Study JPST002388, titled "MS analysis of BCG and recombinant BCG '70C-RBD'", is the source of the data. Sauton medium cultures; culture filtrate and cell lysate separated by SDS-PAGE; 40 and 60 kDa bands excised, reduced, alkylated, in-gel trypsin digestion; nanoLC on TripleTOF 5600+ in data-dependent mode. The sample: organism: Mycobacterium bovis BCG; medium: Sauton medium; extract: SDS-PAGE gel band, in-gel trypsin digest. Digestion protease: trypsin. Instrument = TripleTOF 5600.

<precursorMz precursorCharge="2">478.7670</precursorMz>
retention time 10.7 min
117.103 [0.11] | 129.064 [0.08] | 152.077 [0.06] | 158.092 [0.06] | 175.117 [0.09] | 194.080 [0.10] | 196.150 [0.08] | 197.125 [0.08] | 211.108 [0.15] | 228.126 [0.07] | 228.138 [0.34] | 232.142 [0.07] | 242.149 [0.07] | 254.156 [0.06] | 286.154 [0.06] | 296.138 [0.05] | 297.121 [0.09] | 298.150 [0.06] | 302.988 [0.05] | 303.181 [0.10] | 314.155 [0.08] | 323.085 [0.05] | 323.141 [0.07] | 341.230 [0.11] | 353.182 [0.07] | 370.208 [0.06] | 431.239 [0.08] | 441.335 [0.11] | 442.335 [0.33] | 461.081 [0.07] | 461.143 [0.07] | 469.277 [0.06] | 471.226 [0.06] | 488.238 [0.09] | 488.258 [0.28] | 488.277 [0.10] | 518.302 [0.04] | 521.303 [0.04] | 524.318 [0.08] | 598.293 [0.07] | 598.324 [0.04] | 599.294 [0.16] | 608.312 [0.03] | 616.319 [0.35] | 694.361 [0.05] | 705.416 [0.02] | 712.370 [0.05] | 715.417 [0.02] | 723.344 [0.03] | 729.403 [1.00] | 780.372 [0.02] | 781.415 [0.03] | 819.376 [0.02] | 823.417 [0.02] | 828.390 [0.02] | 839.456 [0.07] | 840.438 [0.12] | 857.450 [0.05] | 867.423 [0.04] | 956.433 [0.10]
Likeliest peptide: VQIQGQAGR - 99%
PTMs: none
Elemental formula: C39H69N15O13
Monoisotopic mass: 955.5199 Da
Explained intensity: 53%
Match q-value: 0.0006
Neutral mass: 955.519 Da
Order taken from the database: none
Fragment annotation:
m/z 175.117: y1
m/z 232.142: y2
m/z 303.181: y3
m/z 431.239: y4
m/z 488.258: y5
m/z 616.319: y6
m/z 729.403: y7
m/z 857.450: y8
m/z 228.138: b2
m/z 469.277: b4
m/z 158.092: y1-NH3
m/z 286.154: y3-NH3
m/z 471.226: y5-NH3
m/z 599.294: y6-NH3
m/z 712.370: y7-NH3
m/z 840.438: y8-NH3
m/z 211.108: b2-NH3
m/z 242.149: int QI
m/z 370.208: int QIQ